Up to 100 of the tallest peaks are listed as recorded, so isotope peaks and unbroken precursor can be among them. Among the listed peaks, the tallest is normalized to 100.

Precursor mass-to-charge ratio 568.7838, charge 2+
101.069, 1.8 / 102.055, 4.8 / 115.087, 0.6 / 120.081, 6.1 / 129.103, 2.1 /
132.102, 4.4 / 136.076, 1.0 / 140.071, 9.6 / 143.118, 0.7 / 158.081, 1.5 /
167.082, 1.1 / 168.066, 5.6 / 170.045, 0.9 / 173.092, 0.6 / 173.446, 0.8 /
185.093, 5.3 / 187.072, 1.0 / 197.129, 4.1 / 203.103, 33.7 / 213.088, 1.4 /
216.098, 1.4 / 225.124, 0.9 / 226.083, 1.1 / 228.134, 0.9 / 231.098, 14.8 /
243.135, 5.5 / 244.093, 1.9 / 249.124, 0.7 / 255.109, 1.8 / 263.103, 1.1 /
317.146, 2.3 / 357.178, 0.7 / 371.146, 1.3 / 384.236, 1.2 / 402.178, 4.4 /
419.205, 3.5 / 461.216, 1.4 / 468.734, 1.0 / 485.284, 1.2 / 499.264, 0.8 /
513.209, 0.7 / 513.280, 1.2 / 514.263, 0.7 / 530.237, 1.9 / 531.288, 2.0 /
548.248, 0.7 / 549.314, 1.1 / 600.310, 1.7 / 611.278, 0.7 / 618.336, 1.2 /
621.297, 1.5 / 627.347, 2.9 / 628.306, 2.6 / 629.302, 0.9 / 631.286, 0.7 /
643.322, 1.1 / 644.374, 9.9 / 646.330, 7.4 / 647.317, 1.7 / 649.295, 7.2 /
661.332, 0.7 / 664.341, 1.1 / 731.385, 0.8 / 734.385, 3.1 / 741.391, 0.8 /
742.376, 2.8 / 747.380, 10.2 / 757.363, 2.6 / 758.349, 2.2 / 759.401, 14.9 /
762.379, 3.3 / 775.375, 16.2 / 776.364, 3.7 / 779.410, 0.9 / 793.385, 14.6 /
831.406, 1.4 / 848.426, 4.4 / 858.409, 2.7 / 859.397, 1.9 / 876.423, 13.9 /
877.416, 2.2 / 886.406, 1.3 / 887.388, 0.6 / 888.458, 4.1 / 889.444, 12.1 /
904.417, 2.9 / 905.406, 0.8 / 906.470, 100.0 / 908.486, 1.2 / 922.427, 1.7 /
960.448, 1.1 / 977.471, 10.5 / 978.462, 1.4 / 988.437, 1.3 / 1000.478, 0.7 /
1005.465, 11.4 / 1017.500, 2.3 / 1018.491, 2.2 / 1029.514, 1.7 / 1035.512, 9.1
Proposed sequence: TEFDRLNEI [confident]
Modified residues: none; Elemental formula: C49H77N13O18; Theoretical neutral mass: 1135.5510 Da; Matched intensity: 68%; Precursor neutral mass: 1135.553 Da
Fragment assignments: immonium E = 102.06 | immonium F = 120.08 | y1 = 132.10 | a2 = 203.10 | b2-18 = 213.09 | int. NE-28 = 216.10 | int. NE-18 = 226.08 | int. LN = 228.13 | b2 = 231.10 | y2-18 = 243.14 | int. NE = 244.09 | int. FD = 263.10 | y3-18 = 357.18 | int. RLN = 384.24 | int. FDR = 419.21 | int. DRLN = 499.26 | int. RLNE = 513.28 | int. EFDR = 548.25 | a5 = 621.30 | y5-17 = 627.35 | b5-18 = 631.29 | y5 = 644.37 | b5 = 649.30 | a6 = 734.39 | y6-18 = 741.39 | y6-17 = 742.38 | y6 = 759.40 | b6 = 762.38 | a7 = 848.43 | b7-18 = 858.41 | b7-17 = 859.40 | b7 = 876.42 | y7-18 = 888.46 | y7-17 = 889.44 | y7 = 906.47 | a8 = 977.47 | b8-17 = 988.44 | b8 = 1005.47 | y8-18 = 1017.50 | y8-17 = 1018.49 | y8 = 1035.51

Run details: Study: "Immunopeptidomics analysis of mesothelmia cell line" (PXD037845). Biological source: Homo sapiens. Cryomilled cells lysed in IGEPAL buffer; HLA-I complexes captured with W6/32 antibody, eluted with 10% acetic acid, RP-HPLC fractionated into 48 fractions concatenated to 10; nanoLC C18 Orbitrap Fusion DDA, HCD, no enzyme. Data were acquired on peptides that had not been treated with a protease. Acquired on Orbitrap Fusion.